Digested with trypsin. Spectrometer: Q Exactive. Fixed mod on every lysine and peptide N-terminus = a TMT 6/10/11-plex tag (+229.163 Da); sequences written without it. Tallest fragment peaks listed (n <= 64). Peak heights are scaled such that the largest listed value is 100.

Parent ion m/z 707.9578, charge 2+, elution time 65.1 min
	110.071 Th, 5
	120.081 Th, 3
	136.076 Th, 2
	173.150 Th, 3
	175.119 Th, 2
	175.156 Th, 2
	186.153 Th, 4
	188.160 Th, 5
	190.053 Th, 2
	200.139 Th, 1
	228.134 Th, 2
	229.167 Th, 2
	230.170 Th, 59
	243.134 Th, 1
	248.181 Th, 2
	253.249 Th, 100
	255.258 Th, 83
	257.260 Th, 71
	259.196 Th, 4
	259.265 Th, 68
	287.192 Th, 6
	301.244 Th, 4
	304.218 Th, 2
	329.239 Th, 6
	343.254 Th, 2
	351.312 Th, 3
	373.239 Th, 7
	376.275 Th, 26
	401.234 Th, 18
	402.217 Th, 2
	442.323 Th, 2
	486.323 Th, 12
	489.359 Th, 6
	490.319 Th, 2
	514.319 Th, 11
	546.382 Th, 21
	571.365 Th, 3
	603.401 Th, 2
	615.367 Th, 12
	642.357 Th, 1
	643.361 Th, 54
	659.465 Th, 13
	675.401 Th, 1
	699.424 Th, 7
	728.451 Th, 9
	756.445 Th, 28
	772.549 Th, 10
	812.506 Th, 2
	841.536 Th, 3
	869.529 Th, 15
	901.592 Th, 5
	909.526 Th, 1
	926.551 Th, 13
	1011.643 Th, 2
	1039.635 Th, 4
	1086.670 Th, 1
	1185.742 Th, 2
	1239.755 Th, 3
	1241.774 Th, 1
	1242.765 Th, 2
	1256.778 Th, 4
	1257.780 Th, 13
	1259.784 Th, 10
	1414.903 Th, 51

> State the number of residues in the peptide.
9 residues in total.

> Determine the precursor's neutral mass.
1413.901 Da, calculated as (m/z − 1.00728) × 2.

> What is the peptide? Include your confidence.
* GNLELLGLK, probability 0.99

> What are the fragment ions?
y1 376.275; y2 489.359; y3 546.382; y4 659.465; y5 772.549; y6 901.592; b1 287.192; b2 401.234; b3 514.319; b4 643.361; b5 756.445; b6 869.529; b7 926.551; b8 1039.635; b7-NH3 909.526; a1 259.196; a2 373.239; a3 486.323; a4 615.367; a5 728.451; a6 841.536; a8 1011.643; precursor 1414.903; tag ion 230.170

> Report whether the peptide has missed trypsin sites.
Zero missed sites.

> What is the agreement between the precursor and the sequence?
m/z (calc) = 707.9553; error = +3.5 ppm.